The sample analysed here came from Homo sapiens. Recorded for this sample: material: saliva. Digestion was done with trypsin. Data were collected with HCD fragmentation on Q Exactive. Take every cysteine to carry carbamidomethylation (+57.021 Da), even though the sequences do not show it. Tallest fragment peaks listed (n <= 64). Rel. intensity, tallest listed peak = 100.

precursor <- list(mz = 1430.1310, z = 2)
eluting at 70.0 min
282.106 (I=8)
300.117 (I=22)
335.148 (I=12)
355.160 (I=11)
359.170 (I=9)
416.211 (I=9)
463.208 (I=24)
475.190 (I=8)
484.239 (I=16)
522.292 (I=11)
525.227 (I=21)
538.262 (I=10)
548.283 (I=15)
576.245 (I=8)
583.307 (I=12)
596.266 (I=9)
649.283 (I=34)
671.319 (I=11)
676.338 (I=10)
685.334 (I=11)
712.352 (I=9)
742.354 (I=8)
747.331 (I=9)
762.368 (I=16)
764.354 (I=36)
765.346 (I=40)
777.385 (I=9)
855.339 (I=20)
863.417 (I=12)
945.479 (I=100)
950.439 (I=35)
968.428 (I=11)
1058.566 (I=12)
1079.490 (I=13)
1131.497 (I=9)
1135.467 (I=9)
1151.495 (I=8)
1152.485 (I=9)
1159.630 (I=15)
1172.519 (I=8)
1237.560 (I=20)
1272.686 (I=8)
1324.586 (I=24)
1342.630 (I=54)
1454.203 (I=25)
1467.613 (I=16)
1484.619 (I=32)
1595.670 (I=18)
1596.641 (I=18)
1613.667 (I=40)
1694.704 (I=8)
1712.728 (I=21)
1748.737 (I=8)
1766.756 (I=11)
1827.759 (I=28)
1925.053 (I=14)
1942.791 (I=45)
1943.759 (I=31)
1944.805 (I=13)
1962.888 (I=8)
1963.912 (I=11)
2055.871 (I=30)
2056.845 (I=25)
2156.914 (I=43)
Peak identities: 335.148: y2 | 463.208: y3 | 649.283: y4 | 762.368: y5 | 863.417: y6 | 950.439: y7 | 1079.490: y8 | 1237.560: y10 | 1324.586: y11 | 1484.619: y12 | 1613.667: y13 | 1712.728: y14 | 1827.759: y15 | 1942.791: y16 | 2055.871: y17 | 2156.914: y18 | 1596.641: y13-NH3 | 1694.704: y14-H2O | 475.190: b6-H2O | 685.334: b8-H2O
Potential peptides:
  FGSGSGPITLDDVECSGTESTLWQCR (prob. 0.99)
Mods: only the fixed ones | Formula: C119H183N33O45S2 | Error: -0.4 ppm | Explained intensity: 39% | Bonds covered: 16 of 25 | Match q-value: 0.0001 | Protein: Scavenger receptor cysteine-rich domain-containing protein DMBT1 (DMBT1, Q9UGM3) | Taxon: Homo sapiens | Cleavage: one end was not made by the enzyme | Stretches of unproven order: F1-I8, G17-T18, C25-R26